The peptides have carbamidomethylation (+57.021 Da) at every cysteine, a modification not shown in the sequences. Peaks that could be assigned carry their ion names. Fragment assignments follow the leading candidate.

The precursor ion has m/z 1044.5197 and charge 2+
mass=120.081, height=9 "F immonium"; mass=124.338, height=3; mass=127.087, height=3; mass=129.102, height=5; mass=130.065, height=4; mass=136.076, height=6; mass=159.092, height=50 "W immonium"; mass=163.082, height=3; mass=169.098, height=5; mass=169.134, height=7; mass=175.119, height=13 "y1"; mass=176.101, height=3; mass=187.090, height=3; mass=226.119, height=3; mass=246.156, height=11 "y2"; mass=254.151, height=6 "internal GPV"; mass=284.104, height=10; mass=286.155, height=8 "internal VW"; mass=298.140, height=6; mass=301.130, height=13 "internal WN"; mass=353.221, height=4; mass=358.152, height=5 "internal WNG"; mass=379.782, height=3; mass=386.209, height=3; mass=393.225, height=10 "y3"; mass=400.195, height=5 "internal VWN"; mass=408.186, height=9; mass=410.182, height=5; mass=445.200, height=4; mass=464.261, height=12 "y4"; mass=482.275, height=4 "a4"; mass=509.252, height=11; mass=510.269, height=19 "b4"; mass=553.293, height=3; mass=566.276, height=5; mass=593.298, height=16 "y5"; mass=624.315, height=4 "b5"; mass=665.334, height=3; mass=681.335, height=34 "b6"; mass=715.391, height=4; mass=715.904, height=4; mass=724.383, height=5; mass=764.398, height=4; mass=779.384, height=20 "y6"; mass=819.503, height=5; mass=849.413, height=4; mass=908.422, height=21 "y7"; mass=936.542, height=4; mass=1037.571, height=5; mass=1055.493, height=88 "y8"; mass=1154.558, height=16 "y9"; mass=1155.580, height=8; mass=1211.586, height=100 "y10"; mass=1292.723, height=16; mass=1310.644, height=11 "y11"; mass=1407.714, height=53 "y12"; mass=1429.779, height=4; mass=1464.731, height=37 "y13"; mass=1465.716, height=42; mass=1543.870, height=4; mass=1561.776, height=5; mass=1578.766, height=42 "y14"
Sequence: (-17.03)-QIVWNGPVGVFEWEAFAR
Match probability: 99%
Modified residues: cyclisation to pyroglutamate on the N-terminus
Molecular formula: C101H138N24O25
Mass error: -0.8 ppm
Bond coverage: 14 of 17
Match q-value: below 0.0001
From protein: Phosphoglycerate kinase 1 (PGK1, P00558)
Species: Homo sapiens
Neutral mass: 2087.025 Da

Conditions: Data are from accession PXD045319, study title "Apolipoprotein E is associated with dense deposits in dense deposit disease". This one is from Homo sapiens. Sample details: material: laser-microdissected glomeruli (FFPE kidney biopsy). The proteins underwent trypsin digestion.